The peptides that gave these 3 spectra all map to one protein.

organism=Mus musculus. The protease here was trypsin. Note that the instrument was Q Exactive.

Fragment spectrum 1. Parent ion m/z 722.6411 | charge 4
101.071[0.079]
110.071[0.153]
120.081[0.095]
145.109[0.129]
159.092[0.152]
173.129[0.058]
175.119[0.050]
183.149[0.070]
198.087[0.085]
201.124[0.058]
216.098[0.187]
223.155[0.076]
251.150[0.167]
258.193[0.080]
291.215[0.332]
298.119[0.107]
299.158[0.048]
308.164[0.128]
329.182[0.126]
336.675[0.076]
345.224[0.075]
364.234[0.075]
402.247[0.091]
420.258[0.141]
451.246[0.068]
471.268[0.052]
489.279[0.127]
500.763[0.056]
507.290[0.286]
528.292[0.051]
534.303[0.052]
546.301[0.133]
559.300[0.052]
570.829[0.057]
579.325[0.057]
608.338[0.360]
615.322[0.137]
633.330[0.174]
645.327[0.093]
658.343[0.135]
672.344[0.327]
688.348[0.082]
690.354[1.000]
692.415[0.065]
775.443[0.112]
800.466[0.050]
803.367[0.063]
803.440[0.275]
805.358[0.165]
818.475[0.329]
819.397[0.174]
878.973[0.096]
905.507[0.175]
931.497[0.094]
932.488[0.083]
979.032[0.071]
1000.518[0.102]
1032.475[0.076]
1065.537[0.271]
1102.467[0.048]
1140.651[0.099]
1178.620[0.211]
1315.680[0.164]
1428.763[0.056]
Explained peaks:
* 291.215 = y1
* 420.258 = y2
* 507.290 = y3
* 608.338 = y4
* 818.475 = y6
* 905.507 = y7
* 1065.537 = y8
* 1178.620 = y9
* 1315.680 = y10
* 658.343 = y10++
* 1428.763 = y11
* 878.973 = y14++
* 979.032 = y16++
* 258.193 = b1
* 345.224 = b2
* 402.247 = b3
* 489.279 = b4
* 546.301 = b5
* 633.330 = b6
* 690.354 = b7
* 803.440 = b8
* 931.497 = b9
* 800.466 = y6-H2O
* 471.268 = b4-H2O
* 528.292 = b5-H2O
* 615.322 = b6-H2O
* 672.344 = b7-H2O
* 1000.518 = b10-H2O
* 775.443 = a8
* 173.129 = int(SL-CO)
* 198.087 = int(QS-H2O)
* 201.124 = int(SL)
* 216.098 = int(QS)
* 223.155 = int(LH-CO)
* 251.150 = int(LH)
* 329.182 = int(LQS)
* 364.234 = int(ILH)
* 101.071 = Imm-Q
* 110.071 = Imm-H
* 145.109 = intact tag
Suggested sequence: (+144.10)-LSGSGSGLQSLTNILHLC(+57.02)SPLTSEK(+144.10)
How sure: high

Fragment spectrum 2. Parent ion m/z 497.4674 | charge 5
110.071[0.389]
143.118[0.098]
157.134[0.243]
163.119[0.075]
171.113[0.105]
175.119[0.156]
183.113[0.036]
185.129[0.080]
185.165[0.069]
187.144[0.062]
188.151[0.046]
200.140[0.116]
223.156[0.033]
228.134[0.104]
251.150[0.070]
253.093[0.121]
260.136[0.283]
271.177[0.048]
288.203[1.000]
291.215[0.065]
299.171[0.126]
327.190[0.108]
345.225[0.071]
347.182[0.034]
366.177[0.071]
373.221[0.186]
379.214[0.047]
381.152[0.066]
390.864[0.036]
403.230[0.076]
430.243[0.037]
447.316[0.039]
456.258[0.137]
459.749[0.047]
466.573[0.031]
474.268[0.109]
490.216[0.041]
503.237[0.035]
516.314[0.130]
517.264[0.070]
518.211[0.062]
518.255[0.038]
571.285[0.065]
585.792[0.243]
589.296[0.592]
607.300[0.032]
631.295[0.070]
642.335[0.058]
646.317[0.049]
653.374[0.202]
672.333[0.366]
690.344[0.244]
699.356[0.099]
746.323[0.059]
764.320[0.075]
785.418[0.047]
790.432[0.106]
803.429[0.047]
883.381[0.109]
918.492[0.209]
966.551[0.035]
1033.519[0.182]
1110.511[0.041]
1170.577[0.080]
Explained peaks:
* 175.119 = y1
* 288.203 = y2
* 403.230 = y3
* 516.314 = y4
* 653.374 = y5
* 327.190 = y5++
* 790.432 = y6
* 918.492 = y8
* 459.749 = y8++
* 1033.519 = y9
* 517.264 = y9++
* 1170.577 = y10
* 585.792 = y10++
* 390.864 = y10+++
* 642.335 = y11++
* 699.356 = y12++
* 466.573 = y12+++
* 260.136 = b1
* 373.221 = b2
* 474.268 = b3
* 589.296 = b4
* 690.344 = b5
* 803.429 = b6
* 271.177 = y2-NH3
* 456.258 = b3-H2O
* 571.285 = b4-H2O
* 672.333 = b5-H2O
* 785.418 = b6-H2O
* 345.225 = a2
* 143.118 = int(VA-CO)
* 157.134 = int(AI-CO)
* 171.113 = int(VA)
* 185.129 = int(AI)
* 200.140 = int(IN-CO)
* 223.156 = int(IH-CO)
* 228.134 = int(IN)
* 251.150 = int(IH)
* 253.093 = int(HD)
* 299.171 = int(AIN)
* 366.177 = int(IHD)
* 381.152 = int(HDGA)
* 503.237 = int(HHLD)
* 110.071 = Imm-H
Suggested sequence: (+144.10)-DITDTLVAINIHDGAHHLDLR
How sure: high

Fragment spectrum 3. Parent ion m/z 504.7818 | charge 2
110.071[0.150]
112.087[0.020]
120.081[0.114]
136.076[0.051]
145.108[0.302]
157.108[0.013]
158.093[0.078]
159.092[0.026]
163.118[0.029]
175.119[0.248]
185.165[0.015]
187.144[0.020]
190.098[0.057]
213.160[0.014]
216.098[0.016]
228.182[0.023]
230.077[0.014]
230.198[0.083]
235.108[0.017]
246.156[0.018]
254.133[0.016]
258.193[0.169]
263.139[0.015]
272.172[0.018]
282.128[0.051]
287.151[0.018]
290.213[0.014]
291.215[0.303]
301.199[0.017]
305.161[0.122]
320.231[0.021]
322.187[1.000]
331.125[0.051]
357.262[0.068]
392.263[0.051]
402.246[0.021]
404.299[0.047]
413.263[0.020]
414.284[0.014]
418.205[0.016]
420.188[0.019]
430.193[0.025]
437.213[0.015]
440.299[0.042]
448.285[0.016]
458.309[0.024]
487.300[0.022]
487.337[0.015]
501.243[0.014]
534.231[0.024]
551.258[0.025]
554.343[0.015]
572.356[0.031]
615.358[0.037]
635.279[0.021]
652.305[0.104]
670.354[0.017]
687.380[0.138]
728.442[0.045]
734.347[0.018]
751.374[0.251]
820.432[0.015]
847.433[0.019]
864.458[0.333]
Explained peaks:
* 175.119 = y1
* 322.187 = y2
* 437.213 = y3
* 551.258 = y4
* 652.305 = y5
* 751.374 = y6
* 258.193 = b1
* 357.262 = b2
* 458.309 = b3
* 572.356 = b4
* 687.380 = b5
* 157.108 = y1-H2O
* 158.093 = y1-NH3
* 305.161 = y2-NH3
* 420.188 = y3-NH3
* 534.231 = y4-NH3
* 635.279 = y5-NH3
* 734.347 = y6-NH3
* 440.299 = b3-H2O
* 554.343 = b4-H2O
* 670.354 = b5-NH3
* 230.198 = a1
* 216.098 = int(TN)
* 230.077 = int(ND)
* 331.125 = int(TND)
* 430.193 = int(VTND)
* 112.087 = Imm-R-NH3
* 120.081 = Imm-F
* 145.108 = intact tag
Suggested sequence: (+144.10)-IVTNDFR
How sure: high

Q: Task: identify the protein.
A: Lysosomal Pro-X carboxypeptidase (Prcp, Q7TMR0).

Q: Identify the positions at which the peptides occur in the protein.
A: IVTNDFR (219-225), LSGSGSGLQSLTNILHLCSPLTSEK (245-269), DITDTLVAINIHDGAHHLDLR (438-458).

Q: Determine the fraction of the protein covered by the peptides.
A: Sequence coverage is 11% (53 of 491 residues).